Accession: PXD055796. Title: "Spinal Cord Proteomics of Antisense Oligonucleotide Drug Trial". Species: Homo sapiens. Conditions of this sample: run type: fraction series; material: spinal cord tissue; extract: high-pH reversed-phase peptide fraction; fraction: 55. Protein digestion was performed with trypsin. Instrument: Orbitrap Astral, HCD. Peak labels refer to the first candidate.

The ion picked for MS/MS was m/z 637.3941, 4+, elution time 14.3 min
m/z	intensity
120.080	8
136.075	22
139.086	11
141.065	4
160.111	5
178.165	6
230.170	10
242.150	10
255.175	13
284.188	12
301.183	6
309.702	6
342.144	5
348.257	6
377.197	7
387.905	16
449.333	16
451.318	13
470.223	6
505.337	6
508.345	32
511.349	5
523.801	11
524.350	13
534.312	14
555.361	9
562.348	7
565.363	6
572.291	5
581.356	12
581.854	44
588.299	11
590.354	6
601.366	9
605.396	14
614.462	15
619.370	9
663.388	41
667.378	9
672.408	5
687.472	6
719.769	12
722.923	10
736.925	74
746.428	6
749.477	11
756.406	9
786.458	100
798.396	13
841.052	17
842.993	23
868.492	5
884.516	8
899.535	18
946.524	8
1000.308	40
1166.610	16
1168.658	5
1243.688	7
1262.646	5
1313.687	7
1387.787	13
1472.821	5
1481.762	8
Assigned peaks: y1 451.318, y2 508.345, y4 749.477, b4²⁺ 524.350, b5²⁺ 581.854, b6²⁺ 663.388, b7 1472.821, b7²⁺ 736.925, b8²⁺ 786.458, b9²⁺ 842.993, b10²⁺ 899.535, y3-NH3 619.370, int(LQ) 242.150, Imm-F 120.080, Imm-Y 136.075
Candidate: (+304.21)-NK(+304.21)PVDYFVLILQGK(+304.21) [firm, 99%]
Modified residues: a TMTpro tag on the N-terminus, a TMTpro tag on K2 and a TMTpro tag on K14; Monoisotopic mass: 2545.5454 Da; Mass error: +0.8 ppm; Intensity explained: 48%; Protein: Metal transporter CNNM2 (CNNM2, Q9H8M5); Protein positions: 680-693; Observed mass: 2545.547 Da